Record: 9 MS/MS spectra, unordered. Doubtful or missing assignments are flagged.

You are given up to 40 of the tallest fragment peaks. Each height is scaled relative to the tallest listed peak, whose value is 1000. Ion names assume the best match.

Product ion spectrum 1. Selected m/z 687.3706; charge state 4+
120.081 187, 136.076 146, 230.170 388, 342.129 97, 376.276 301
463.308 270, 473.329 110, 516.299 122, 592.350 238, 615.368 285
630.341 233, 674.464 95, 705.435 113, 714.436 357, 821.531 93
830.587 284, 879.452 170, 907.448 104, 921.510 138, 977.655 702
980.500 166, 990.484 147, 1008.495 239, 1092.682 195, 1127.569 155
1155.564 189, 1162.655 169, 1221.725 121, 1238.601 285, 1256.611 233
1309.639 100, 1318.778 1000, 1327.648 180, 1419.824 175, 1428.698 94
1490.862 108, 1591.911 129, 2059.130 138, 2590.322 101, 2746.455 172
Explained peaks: y1 +K[TMT6plex] = 376.276, y3 +PK[TMT6plex] = 830.587, y4 +F = 977.655, y5 +D = 1092.682, y6 +E = 1221.725, y7 +P = 1318.778, y8 +T = 1419.824, y9 +A = 1490.862, y10 +T = 1591.911, b3 +[TMT6plex]-RED = 630.341, b6 +GGY = 907.448, b7 +T = 1008.495, b8 +F = 1155.564, b9 +T = 1256.611, b10 +A = 1327.648, b11 +T = 1428.698, b7-H2O = 990.484, b9-H2O = 1238.601, b10-H2O = 1309.639, a6 = 879.452, a7 = 980.500, a8 = 1127.569, prec = 2746.455, internal-PED = 342.129, immonium F = 120.081, immonium Y = 136.076, cleaved tag = 230.170
Interpretation: [TMT6plex]-REDGGYTFTATPEDFPK[TMT6plex]K[TMT6plex]
Est. probability: 99%
Precursor error: -1.8 ppm; Stretches of unproven order: R1-D3, G4-Y6, P16-K17

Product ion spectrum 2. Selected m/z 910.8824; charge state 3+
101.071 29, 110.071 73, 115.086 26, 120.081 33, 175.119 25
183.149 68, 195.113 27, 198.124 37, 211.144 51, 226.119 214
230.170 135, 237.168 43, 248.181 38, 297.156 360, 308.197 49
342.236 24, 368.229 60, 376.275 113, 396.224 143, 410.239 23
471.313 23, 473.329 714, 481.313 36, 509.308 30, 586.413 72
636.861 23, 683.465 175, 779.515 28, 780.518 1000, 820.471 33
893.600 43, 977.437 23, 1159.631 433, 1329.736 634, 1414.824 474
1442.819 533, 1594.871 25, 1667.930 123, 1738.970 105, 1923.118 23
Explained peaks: y1 +K[TMT6plex] = 376.275, y2 +P = 473.329, y2²⁺ = 237.168, y3 +L = 586.413, y4 +P = 683.465, y4²⁺ = 342.236, y5 +P = 780.518, y6 +L = 893.600, b8 = 1159.631, b9²⁺ +L = 636.861, b10 +G = 1329.736, b11 +I = 1442.819, b13 +PQ = 1667.930, b14 +A = 1738.970, a11 = 1414.824, internal-PL-CO = 183.149, internal-PP = 195.113, internal-PQ-CO = 198.124, internal-PL = 211.144, internal-PQ = 226.119, internal-PQA = 297.156, internal-LPP = 308.197, internal-GIPQ = 396.224, internal-IPQA = 410.239, internal-PQAVL = 509.308, immonium Q = 101.071, immonium F = 120.081, cleaved tag = 230.170
Interpretation: [TMT6plex]-RPLEATFDLGIPQAVLPPLPK[TMT6plex]
Est. probability: 99%
Precursor error: +0.2 ppm; Stretches of unproven order: R1-D8, P12-Q13

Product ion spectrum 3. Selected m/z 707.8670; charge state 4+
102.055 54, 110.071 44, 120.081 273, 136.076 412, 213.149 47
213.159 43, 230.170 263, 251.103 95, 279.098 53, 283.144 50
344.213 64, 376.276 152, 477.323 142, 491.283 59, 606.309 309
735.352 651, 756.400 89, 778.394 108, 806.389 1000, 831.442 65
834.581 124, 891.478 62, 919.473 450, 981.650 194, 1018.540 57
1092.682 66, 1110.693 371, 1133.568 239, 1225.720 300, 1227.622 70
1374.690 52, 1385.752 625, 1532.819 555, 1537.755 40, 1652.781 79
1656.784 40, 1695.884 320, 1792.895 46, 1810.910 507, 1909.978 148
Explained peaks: y1 +K[TMT6plex] = 376.276, y2 +T = 477.323, y3 +K[TMT6plex] = 834.581, y4 +F = 981.650, y5 +E = 1110.693, y6 +D = 1225.720, y7 +C[Carbamidomethyl] = 1385.752, y8 +F = 1532.819, y9 +Y = 1695.884, y10 +D = 1810.910, y11 +V = 1909.978, b1 +[TMT6plex]-N = 344.213, b2 +F = 491.283, b3 +D = 606.309, b4 +E = 735.352, b5 +A = 806.389, b6 +L = 919.473, b7 +V = 1018.540, b8 +D = 1133.568, y5-H2O = 1092.682, y10-H2O = 1792.895, a5 = 778.394, a6 = 891.478, internal-LV = 213.159, internal-DY-CO = 251.103, internal-DY = 279.098, immonium E = 102.055, immonium F = 120.081, immonium Y = 136.076, cleaved tag = 230.170
Interpretation: [TMT6plex]-NFDEALVDYFC[Carbamidomethyl]DEFK[TMT6plex]TK[TMT6plex]
Est. probability: 99%
Precursor error: +1.5 ppm; Stretches of unproven order: none

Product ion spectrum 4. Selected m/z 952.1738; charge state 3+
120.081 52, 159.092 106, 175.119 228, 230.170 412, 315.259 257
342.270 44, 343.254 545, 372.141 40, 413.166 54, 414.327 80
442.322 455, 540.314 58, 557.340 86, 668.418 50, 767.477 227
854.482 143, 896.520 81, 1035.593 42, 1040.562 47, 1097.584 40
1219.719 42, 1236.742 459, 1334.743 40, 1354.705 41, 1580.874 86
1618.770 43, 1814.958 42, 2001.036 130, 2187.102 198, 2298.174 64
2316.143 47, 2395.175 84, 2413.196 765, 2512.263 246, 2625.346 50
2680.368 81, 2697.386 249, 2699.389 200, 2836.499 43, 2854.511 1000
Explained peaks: y1 +R = 175.119, y5 = 557.340, y7 +PL = 767.477, y8 +E = 896.520, y11 +ALR = 1236.742, y16 = 1814.958, y17 +W = 2001.036, y19 +GE = 2187.102, y20 +E = 2316.143, y21 +P = 2413.196, y22 +V = 2512.263, b1 +[TMT6plex]-I = 343.254, b2 +V = 442.322, b4 +PE = 668.418, b6 +GE = 854.482, b7 +W = 1040.562, b8 +G = 1097.584, b12 = 1618.770, b18 = 2298.174, y5-NH3 = 540.314, y9-NH3 = 1035.593, y11-NH3 = 1219.719, y12-NH3 = 1334.743, y21-H2O = 2395.175, b10-H2O = 1354.705, a1 = 315.259, a2 = 414.327, prec = 2854.511, internal-PEGE = 413.166, immonium F = 120.081, immonium W = 159.092, cleaved tag = 230.170
Interpretation: [TMT6plex]-IVPEGEWGQFMDALREPLPATLR
Est. probability: 99%
Precursor error: -1.9 ppm; Stretches of unproven order: G5-E6, Q9-D12, A13-R15, P17-L18, P19-L22

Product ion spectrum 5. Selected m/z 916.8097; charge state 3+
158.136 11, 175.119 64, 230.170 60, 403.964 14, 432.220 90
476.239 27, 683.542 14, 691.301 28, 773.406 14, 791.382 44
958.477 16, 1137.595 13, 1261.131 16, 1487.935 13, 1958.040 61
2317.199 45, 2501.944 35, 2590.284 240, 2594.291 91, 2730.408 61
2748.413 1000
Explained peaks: y1 +R = 175.119, y3 +QE = 432.220, y6 +GSD = 691.301, y12 = 1958.040, b2 +[TMT6plex]-MD = 476.239, b5 +VTD = 791.382, b14 = 2317.199, prec = 2748.413, cleaved tag = 230.170
Interpretation: [TMT6plex]-MDVTDK[TMT6plex]YK[TMT6plex]YPEGSDQER
Est. probability: 90%
Precursor error: +1.0 ppm; Stretches of unproven order: M1-D2, V3-D5, K6-E11, G12-D14, Q15-E16

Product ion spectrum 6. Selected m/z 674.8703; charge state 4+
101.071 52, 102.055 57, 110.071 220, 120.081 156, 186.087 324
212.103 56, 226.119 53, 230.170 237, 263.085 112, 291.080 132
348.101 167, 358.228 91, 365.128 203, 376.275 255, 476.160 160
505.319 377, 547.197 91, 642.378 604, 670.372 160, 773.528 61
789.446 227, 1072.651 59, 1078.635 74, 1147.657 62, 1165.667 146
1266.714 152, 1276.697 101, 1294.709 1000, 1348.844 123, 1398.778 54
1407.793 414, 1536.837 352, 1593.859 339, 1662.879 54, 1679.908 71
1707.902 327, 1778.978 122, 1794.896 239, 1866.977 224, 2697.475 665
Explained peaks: y1 +K[TMT6plex] = 376.275, y2 +E = 505.319, y3 +H = 642.378, y4 +F = 789.446, b3 +[TMT6plex]-K[TMT6plex]VS = 773.528, b6 +MSS = 1078.635, b7 +S = 1165.667, b8 +E = 1294.709, b9 +I = 1407.793, b10 +E = 1536.837, b11 +G = 1593.859, b12 +N = 1707.902, b7-H2O = 1147.657, b8-H2O = 1276.697, a8 = 1266.714, a12 = 1679.908, prec-H2O⁴⁺ = 670.372, immonium E = 102.055, immonium H = 110.071, immonium F = 120.081, cleaved tag = 230.170
Interpretation: [TMT6plex]-K[TMT6plex]VSMSSSEIEGNVTFHEK[TMT6plex]
Est. probability: 99%
Precursor error: +2.3 ppm; Stretches of unproven order: K1-S3, M4-S6, V13-T14

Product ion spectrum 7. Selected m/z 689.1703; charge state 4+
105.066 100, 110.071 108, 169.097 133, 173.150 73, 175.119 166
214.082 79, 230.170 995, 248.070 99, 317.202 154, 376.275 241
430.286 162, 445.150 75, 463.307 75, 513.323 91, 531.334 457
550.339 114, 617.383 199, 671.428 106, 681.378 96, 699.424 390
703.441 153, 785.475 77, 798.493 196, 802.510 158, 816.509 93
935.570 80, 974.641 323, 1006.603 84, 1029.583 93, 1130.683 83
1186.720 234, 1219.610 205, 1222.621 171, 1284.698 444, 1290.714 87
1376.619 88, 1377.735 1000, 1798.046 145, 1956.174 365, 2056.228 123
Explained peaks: y1 +K[TMT6plex] = 376.275, y4 +PSG = 617.383, y5 +K[TMT6plex] = 974.641, y7 +PD = 1186.720, y12 = 1956.174, b1 +[TMT6plex]-S = 317.202, b2 +L = 430.286, b3 +T = 531.334, b5 +PA = 699.424, b6 +V = 798.493, b3-H2O = 513.323, a5 = 671.428, cleaved tag = 230.170
Interpretation: [TMT6plex]-SLTPAVPVESK[TMT6plex]PDK[TMT6plex]PSGK[TMT6plex]
Est. probability: 98%
Precursor error: +0.4 ppm; Stretches of unproven order: P4-A5, P7-K11, P12-D13, P15-G17

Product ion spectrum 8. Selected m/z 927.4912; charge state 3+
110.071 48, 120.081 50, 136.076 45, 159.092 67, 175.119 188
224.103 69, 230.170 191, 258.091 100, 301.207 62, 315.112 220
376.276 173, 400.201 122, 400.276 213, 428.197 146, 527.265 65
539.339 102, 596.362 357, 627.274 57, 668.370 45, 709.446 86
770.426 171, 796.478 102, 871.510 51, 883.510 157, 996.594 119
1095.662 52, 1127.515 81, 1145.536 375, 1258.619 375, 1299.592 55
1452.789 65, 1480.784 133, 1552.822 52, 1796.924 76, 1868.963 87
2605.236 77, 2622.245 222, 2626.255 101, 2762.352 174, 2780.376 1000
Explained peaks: y1 +K[TMT6plex] = 376.276, y2 +Y = 539.339, y3 +G = 596.362, y4 +I = 709.446, y5 +S = 796.478, y6 +S = 883.510, y7 +L = 996.594, y8 +V = 1095.662, b1 +[TMT6plex]-A = 301.207, b2 +V = 400.276, b6 = 770.426, b9 +MED = 1145.536, b10 +L = 1258.619, b9-H2O = 1127.515, internal-PC[Carbamidomethyl] = 258.091, internal-PC[Carbamidomethyl]G = 315.112, internal-LPC[Carbamidomethyl]G = 428.197, internal-PC[Carbamidomethyl]GLV = 527.265, immonium Y = 136.076, cleaved tag = 230.170
Interpretation: [TMT6plex]-AVPTGDMEDLPC[Carbamidomethyl]GLVLSSIGYK[TMT6plex]
Est. probability: 99%
Precursor error: -0.9 ppm; Stretches of unproven order: P3-D6, M7-D9, P11-L14

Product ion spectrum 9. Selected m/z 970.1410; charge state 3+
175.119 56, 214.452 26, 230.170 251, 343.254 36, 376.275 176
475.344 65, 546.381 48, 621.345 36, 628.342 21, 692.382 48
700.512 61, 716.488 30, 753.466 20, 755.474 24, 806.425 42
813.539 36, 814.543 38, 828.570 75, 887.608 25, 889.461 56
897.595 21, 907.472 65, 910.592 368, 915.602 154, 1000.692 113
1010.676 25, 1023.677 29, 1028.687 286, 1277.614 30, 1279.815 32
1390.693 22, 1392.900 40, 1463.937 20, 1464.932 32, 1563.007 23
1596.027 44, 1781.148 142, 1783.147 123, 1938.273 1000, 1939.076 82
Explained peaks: no assignments
Interpretation: unknown

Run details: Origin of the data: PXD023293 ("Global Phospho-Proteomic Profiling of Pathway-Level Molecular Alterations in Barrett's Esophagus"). Source species: Homo sapiens. Protein digestion was performed with trypsin. Measured on Q Exactive HF-X. These are deconvoluted peaks, so an ion of higher charge, the precursor included, can appear at its 1+ m/z.